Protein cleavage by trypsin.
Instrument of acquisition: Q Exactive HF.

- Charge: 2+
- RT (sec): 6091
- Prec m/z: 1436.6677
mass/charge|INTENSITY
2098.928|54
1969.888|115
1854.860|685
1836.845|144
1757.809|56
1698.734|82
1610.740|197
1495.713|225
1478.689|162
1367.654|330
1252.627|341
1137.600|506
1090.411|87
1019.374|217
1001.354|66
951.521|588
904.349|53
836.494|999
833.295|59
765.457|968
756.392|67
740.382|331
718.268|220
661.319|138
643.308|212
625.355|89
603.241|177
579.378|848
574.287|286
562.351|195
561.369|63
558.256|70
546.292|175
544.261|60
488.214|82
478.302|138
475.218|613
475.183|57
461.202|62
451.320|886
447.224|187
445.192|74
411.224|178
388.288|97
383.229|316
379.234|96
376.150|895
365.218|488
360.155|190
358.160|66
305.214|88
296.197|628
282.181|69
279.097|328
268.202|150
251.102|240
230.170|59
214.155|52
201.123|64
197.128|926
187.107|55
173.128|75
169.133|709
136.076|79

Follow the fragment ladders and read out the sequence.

Given a precursor m/z of 1436.6677 and a charge of 2+, the neutral mass equals 2871.321 Da.

The y series goes from the C-terminus, and its starting value is water plus a proton (19.018):
y1 451.320: +432.302 = K(+304.21)
y2 579.378: +128.058 = Q
y3 765.457: +186.079 = W
y4 836.494: +71.037 = A
y5 951.521: +115.027 = D
y6 1137.600: +186.079 = W
y7 1252.627: +115.027 = D
y8 1367.654: +115.027 = D
y9 1495.713: +128.059 = Q
y10 1610.740: +115.027 = D
y11 1757.809: +147.069 = F
y12 1854.860: +97.051 = P
y13 1969.888: +115.028 = D
y14 2098.928: +129.040 = E
MH+ minus the last y ion: 773.40 = an unresolved gap

Beginning at a proton (1.007), read the b ions from the N-terminus:
b2 279.097: +278.090 = a gap that may be D + Y, or F + M, or M + M(+15.99) (this step gives no order)
b3 376.150: +97.053 = P
b4 475.218: +99.068 = V
b5 574.287: +99.069 = V
b6 661.319: +87.032 = S

The complement of y 2098.928 lies 113.09 from b 661.319: L/I

Combined: <278.090>PVVSLEDPFDQDDWDAWQK(+304.21). These steps give only the mass of each gap. Each L may be isoleucine.

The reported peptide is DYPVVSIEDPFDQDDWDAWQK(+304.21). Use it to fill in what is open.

278.090 Da is DY, whose residues add up to 278.090.
Total: 2871.320 Da calculated, 2871.321 Da from the precursor.

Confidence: secure, 99%
Assigned peaks:
136.076  imm(Y)
169.133  internal PV-28
173.128  internal SI-28
187.107  internal VS
197.128  internal PV
201.123  internal SI
251.102  a2
279.097  b2
296.197  internal PVV
305.214  cleaved tag
358.160  internal IED
360.155  internal DPF
376.150  b3
383.229  internal PVVS
445.192  internal SIED
447.224  a4
451.320  y1
475.183  internal DPFD
475.218  b4
488.214  internal PFDQ
546.292  a5
561.369  y2-18
562.351  y2-17
574.287  b5
579.378  y2
603.241  internal PFDQD
625.355  internal PVVSIE
643.308  b6-18
661.319  b6
718.268  internal PFDQDD
756.392  b7-18
765.457  y3
836.494  y4
951.521  y5
1137.600  y6
1252.627  y7
1367.654  y8
1478.689  y9-17
1495.713  y9
1610.740  y10
1757.809  y11
1836.845  y12-18
1854.860  y12
1969.888  y13
2098.928  y14